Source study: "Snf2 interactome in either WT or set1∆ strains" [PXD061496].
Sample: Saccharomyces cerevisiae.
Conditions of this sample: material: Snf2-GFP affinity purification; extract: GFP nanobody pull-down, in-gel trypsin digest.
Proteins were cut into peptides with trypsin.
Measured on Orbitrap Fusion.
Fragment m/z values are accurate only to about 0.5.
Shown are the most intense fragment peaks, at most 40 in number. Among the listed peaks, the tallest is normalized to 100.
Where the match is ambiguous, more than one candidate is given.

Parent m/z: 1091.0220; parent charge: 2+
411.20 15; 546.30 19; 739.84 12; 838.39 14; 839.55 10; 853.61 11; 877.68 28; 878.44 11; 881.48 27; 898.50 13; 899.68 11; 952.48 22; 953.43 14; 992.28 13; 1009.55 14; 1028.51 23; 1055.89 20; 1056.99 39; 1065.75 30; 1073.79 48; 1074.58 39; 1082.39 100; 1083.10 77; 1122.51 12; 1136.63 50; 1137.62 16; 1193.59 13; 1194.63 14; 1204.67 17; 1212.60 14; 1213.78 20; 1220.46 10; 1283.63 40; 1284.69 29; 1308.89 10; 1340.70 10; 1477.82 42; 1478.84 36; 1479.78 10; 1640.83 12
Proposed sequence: QALDLYH[Carbamidomethyl]FALNYENEAGR (confidence 90%)
Modified residues: carbamidomethylation on H7
Elemental formula: C97H141N27O31
Mass error: +0.4 ppm
Share of listed intensity explained: 56%
Backbone bonds with an ion: 9 of 17
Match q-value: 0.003
Taxon: Saccharomyces cerevisiae
Peak assignments:
1082.39 → parent-H2O++
1136.63 → y10
1477.82 → y12
1283.63 → y11
1478.84 → y12 iso1
1065.75 → y9
1284.69 → y11 iso1
877.68 → y14++
881.48 → b7-NH3
1028.51 → b8-NH3
952.48 → y8
546.30 → y5
1137.62 → y10 iso1
411.20 → b4-NH3
838.39 → y7
953.43 → y8 iso1
1212.60 → b10-NH3
898.50 → b7
1640.83 → y13